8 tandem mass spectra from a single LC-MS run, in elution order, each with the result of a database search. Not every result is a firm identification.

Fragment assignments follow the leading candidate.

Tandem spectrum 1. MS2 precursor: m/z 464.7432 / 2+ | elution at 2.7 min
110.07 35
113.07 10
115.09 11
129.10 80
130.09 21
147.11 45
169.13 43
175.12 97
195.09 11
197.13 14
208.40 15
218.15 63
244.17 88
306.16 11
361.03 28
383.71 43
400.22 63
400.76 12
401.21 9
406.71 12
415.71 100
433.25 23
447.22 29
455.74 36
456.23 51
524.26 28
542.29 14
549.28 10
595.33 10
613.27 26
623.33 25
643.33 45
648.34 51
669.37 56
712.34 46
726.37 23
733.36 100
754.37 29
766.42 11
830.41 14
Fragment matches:
immonium H 110.07
y1 175.12
y2 306.16
y6++ 400.22
precursor-H2O++ 455.74
precursor-NH3++ 456.23
b4 524.26
y4 542.29
a5 595.33
b5 623.33
y5 643.33
a6 726.37
b6 754.37
Top candidate: Q(deam)RTHVMR, probability 99%
Calculated mass: 927.4709 Da | Protein: NADH dehydrogenase [ubiquinone] 1 alpha subcomplex subunit 6 (NDUFA6, P56556) | Protein positions: 99-105 | Species: Homo sapiens

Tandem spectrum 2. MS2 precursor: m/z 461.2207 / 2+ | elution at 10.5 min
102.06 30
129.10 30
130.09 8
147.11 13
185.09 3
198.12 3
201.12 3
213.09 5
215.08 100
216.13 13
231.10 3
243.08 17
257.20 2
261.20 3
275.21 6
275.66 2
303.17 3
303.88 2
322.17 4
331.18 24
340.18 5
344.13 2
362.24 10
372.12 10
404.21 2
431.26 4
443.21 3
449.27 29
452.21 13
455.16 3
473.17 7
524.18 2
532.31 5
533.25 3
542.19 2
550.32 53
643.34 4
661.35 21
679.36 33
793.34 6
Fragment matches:
immonium E 102.06
y1-H2O 129.10
y1-NH3 130.09
y1 147.11
internal-ET-H2O 213.09
a2 215.08
y4-H2O++ 216.13
internal-ET 231.10
b2 243.08
y2-H2O 257.20
y2 275.21
y5++ 275.66
internal-SSK 303.17
y6-H2O++ 331.18
y6++ 340.18
a3 344.13
y3 362.24
b3 372.12
internal-TSSK 404.21
y4-H2O 431.26
y4 449.27
precursor-H2O++ 452.21
b4-H2O 455.16
b4 473.17
y5-H2O 532.31
b5-H2O 542.19
y5 550.32
y6-H2O 661.35
y6 679.36
Top candidate: C(pyrocam)VETSSKK, probability 75%

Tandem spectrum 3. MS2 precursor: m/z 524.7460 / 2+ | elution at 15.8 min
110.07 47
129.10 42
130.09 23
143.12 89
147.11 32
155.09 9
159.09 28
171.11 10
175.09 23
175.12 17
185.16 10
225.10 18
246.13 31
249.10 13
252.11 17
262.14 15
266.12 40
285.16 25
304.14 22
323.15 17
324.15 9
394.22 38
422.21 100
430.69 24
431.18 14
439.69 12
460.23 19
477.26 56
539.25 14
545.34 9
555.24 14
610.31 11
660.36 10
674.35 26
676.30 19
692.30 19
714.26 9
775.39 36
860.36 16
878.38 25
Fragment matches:
immonium H 110.07
y1-H2O 129.10
y1-NH3 130.09
a2 143.12
y1 147.11
immonium W 159.09
b2 171.11
y2 262.14
y6-H2O++ 430.69
y6-NH3++ 431.18
y6++ 439.69
y4 539.25
y5 676.30
y6-H2O 860.36
y6 878.38
Top candidate: GIW(ox)HNYDK, probability 70%

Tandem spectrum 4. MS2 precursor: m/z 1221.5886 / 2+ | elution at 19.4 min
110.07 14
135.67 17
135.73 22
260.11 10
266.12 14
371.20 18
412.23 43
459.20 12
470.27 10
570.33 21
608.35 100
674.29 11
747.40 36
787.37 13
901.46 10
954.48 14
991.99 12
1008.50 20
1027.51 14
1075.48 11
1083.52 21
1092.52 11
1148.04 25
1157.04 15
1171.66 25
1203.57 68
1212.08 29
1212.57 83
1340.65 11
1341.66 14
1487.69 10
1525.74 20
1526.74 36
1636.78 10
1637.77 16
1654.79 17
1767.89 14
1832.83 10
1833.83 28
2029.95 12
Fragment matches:
immonium H 110.07
b2 260.11
internal-HQ 266.12
y3 412.23
b4 459.20
y5 608.35
b6 674.29
b7 787.37
y8 954.48
y17++ 991.99
y18++ 1027.51
b19-NH3++ 1075.48
y9 1083.52
b20++ 1148.04
precursor-H2O++ 1212.08
y10 1212.57
y11 1340.65
y11 isotope 1341.66
b13 1487.69
y13 1526.74
y14-H2O 1636.78
y14-NH3 1637.77
y14 1654.79
y15 1767.89
b16 1833.83
b18 2029.95
Top candidate: VC(cam)QASQLQGQ(deam)KEESC(cam)VPVHQK isolated at M+1, probability 50%; VC(cam)QASQLQ(deam)GQKEESC(cam)VPVHQK isolated at M+1, probability 35%
Protein: A-kinase anchor protein 1, mitochondrial (AKAP1, Q92667) | Protein positions: 375-395 | Species: Homo sapiens

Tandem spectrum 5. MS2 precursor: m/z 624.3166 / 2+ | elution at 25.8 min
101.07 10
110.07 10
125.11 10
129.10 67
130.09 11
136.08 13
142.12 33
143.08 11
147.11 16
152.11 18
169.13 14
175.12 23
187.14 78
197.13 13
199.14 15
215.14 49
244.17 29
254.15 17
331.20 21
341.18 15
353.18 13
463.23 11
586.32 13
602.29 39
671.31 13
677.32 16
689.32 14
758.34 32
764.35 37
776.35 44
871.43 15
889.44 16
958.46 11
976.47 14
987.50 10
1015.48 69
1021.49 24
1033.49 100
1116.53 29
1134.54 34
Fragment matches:
y1-H2O 129.10
y1-NH3 130.09
y1 147.11
a2 187.14
b2-H2O 197.13
b2 215.14
y2 244.17
b3-H2O 254.15
y3 331.20
b4-H2O 341.18
y6-H2O 671.31
y6 689.32
y7-H2O 758.34
y7 776.35
y8-H2O 871.43
y8 889.44
y9-H2O 958.46
y9 976.47
y10-H2O 1015.48
y10 1033.49
y11-H2O 1116.53
y11 1134.54
Top candidate: LTGSLSGWS(fo)SPK, probability 85%
Calculated mass: 1246.6194 Da | Protein: Aconitate hydratase, mitochondrial (ACO2, Q99798) | Protein positions: 234-245 | Species: Homo sapiens

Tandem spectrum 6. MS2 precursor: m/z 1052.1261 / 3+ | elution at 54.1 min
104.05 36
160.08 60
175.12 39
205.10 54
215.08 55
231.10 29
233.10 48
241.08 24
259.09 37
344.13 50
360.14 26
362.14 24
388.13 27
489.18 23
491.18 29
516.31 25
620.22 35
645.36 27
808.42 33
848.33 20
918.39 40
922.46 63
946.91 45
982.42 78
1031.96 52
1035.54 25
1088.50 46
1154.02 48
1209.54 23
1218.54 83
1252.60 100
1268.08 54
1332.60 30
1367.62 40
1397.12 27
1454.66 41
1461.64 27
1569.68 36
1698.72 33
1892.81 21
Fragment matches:
immonium M 104.05
y1 175.12
a2 205.10
b2-H2O 215.08
internal-TE 231.10
b2 233.10
internal-EE-H2O 241.08
internal-EE 259.09
b3-H2O 344.13
internal-TEE 360.14
b3 362.14
internal-EEE 388.13
internal-TEEE 489.18
b4 491.18
y4 516.31
b5 620.22
y5 645.36
y6 808.42
b7 848.33
y7 922.46
y8 1035.54
y21-NH3++ 1209.54
y10 1252.60
Top candidate: MTEEEVEMLVAGHEDSNGC(cam)INYEELVR isolated at M+1, probability 90%
Calculated mass: 3152.3737 Da

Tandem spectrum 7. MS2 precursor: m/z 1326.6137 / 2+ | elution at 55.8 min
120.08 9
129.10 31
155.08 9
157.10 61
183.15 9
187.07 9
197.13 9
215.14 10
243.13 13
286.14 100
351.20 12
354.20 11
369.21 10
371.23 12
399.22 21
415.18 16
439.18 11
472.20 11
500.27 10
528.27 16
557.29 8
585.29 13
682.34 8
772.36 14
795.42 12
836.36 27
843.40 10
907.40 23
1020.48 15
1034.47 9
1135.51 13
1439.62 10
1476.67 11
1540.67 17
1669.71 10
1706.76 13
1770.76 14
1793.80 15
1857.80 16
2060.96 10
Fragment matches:
immonium F 120.08
a2 129.10
internal-GP 155.08
b2 157.10
internal-EG 187.07
internal-EI-CO 215.14
internal-EI 243.13
b3 286.14
a4 371.23
b4 399.22
y4 439.18
a5 500.27
b5 528.27
a6 557.29
b6 585.29
b7 682.34
y7-CH4SO 772.36
b8 795.42
y7 836.36
y8-CH4SO 843.40
y8 907.40
y9 1020.48
y18++ 1034.47
y10 1135.51
y12 1439.62
y13-CH4SO 1476.67
y13 1540.67
y14 1669.71
y15-CH4SO 1706.76
y15 1770.76
y16-CH4SO 1793.80
y16 1857.80
y19-CH4SO 2060.96
Top candidate: GVEIEGPLSTETNW(kyn)DIAHM(ox)ISGFE, probability 85%
Calculated mass: 2651.2061 Da | Protein: Proteasome subunit beta type-4 (PSMB4, P28070) | Protein positions: 241-264 | Species: Homo sapiens

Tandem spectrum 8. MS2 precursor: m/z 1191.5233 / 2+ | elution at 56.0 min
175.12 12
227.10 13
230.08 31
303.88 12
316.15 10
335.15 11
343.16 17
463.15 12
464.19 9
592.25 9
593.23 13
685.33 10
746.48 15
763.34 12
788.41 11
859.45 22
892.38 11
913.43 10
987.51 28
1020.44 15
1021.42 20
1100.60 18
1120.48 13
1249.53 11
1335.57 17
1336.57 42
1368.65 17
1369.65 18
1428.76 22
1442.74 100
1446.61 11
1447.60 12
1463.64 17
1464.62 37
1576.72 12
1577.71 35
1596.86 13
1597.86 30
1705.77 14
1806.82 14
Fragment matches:
y1 175.12
internal-SDL 316.15
y2 335.15
b4 463.15
y3 464.19
y4 593.23
y6 763.34
y7 892.38
y8 1021.42
y9 1120.48
y10 1249.53
y11 1336.57
y12-H2O 1446.61
y12-NH3 1447.60
y12 1464.62
y13 1577.71
y14 1705.77
y15 1806.82
Top candidate: MESDLTQLQSEVEEAVQ(deam)EC(cam)R, probability 95%
Calculated mass: 2381.0363 Da | Protein: Myosin-6 (MYH6, P13533) | Protein positions: 1732-1751 | Species: Homo sapiens

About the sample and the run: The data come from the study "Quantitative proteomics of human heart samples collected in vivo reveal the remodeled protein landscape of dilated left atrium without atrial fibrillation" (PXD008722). This sample is of Homo sapiens origin. Proteins were cut into peptides with trypsin. The peptide ions were fragmented by HCD; the mass spectrometer was Q Exactive.